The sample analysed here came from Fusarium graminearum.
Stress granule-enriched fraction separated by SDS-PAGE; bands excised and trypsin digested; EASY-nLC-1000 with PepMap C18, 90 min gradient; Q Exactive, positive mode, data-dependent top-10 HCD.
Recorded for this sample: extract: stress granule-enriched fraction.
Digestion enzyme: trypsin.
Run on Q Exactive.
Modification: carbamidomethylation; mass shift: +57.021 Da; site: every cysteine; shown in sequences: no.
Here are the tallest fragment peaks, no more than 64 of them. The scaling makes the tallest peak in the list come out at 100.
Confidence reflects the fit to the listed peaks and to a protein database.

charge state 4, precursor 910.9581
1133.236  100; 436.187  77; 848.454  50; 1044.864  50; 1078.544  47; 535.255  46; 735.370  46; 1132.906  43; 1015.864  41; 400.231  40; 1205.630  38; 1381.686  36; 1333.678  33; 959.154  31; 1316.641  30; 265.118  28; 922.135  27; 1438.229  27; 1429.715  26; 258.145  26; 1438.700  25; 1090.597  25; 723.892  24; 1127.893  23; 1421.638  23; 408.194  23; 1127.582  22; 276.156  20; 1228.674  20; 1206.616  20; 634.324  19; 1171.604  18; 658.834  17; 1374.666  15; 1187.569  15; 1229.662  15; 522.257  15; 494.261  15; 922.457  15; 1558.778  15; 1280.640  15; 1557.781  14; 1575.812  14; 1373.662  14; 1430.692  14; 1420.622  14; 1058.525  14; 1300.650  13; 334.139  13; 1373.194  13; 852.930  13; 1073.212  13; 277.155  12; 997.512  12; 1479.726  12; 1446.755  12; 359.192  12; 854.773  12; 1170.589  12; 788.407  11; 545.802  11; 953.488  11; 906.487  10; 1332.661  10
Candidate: MIYTSGIISDINREETLEELQDNKLTVVCEK, probability 99%
Molecular formula: C155H258N40O56S2; Precursor error: +0.6 ppm; Cleavages seen: 20 of 30; From protein: Sphingolipid C9-methyltransferase 2 (MT2, I1RNL0); Protein positions: 223-253; Observed mass: 3639.803 Da; Residues whose order the peaks leave open: G6-I7, S9-D10, I11-L17, N23-K24, E30-K31
Fragment assignments: 258.145: y2-H2O, 265.118: internal YT, 276.156: y2, 277.155: internal IY, 359.192: internal TSGI, 408.194: b3, 436.187: y3, 535.255: y4, 545.802: y9^2, 634.324: y5, 658.834: y11-NH3^2, 723.892: y12^2, 735.370: y6, 788.407: y13^2, 848.454: y7, 852.930: y14^2, 959.154: y24^3, 1015.864: y26^3, 1044.864: y27^3, 1078.544: y28^3, 1090.597: y9, 1132.906: y29^3, 1133.236: y29^3 iso1, 1170.589: y30^3, 1205.630: y10, 1280.640: y21^2, 1316.641: y11-NH3, 1333.678: y11, 1381.686: y23^2, 1438.229: y24^2, 1446.755: y12, 1557.781: y13-H2O, 1558.778: y13-NH3, 1575.812: y13